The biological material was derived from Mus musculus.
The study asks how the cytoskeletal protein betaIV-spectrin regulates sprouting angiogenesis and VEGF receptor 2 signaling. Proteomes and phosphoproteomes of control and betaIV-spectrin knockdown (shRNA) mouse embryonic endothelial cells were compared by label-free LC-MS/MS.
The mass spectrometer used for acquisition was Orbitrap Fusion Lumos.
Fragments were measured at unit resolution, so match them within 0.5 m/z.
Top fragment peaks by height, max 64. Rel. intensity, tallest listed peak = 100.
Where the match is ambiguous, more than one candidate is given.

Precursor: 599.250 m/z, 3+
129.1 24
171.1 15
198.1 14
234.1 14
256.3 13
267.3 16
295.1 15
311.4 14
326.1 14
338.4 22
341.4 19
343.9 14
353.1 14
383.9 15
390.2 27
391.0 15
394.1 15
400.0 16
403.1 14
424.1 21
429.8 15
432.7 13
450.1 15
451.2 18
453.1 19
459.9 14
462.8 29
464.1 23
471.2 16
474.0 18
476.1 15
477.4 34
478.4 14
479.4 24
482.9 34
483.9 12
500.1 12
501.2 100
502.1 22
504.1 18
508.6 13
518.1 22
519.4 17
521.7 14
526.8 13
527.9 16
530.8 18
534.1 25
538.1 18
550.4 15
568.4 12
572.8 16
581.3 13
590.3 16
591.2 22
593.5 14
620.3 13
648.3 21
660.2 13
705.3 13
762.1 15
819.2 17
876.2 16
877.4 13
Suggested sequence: QS[Phospho]AGPNSPTGGGGGGGSGGTR
Probability: 75%
Competing matches: QSAGPNS[Phospho]PTGGGGGGGSGGTR (prob. 20%)
Same sequence; the site is what is uncertain.
Source protein: Zinc finger SWIM domain-containing protein 8 (Zswim8, Q3UHH1)
Residues: 47-67
Protein's organism: Mus musculus
Peaks accounted for (best match):
198.1 → b2-H3PO4
326.1 → b4-H3PO4
390.2 → y4
424.1 → b4
477.4 → y5
478.4 → y5 M+1
504.1 → b5-NH3
581.3 → y15(2+)
591.2 → y7
648.3 → y8
660.2 → b16(2+)
705.3 → y9
819.2 → b8 or y11